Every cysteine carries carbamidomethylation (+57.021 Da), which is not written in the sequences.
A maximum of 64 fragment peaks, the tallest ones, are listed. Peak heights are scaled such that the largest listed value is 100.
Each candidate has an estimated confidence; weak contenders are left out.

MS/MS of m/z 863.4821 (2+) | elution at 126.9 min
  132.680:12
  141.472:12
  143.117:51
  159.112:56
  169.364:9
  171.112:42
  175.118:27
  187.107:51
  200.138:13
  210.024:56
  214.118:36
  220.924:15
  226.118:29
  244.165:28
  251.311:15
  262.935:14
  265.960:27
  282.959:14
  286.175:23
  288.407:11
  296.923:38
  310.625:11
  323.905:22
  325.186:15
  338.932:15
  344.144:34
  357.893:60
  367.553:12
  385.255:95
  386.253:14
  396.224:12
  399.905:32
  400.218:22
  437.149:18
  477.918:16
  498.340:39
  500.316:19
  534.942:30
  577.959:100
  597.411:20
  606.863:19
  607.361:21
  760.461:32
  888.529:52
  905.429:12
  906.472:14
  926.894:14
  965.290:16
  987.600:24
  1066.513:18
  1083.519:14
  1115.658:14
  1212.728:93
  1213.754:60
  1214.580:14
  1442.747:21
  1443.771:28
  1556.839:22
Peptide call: AVIDDPQVQYVIPLR
Confidence: high
PTMs: none
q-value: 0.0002
Precursor neutral mass: 1724.950 Da
Fragment assignments: 143.117 [a2], 171.112 [b2], 175.118 [y1], 325.186 [PQV internal], 344.144 [IDD internal], 385.255 [y3], 498.340 [y4], 597.411 [y5], 606.863 [y10^2+], 607.361 [y10^2+ isotope], 760.461 [y6], 888.529 [y7], 987.600 [y8], 1115.658 [y9], 1212.728 [y10], 1442.747 [y12]

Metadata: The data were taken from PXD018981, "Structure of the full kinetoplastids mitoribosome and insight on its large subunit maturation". Organisms in this study: Leishmania tarentolae and Trypanosoma cruzi cruzi. Protease: trypsin. Analysis was carried out on Q Exactive.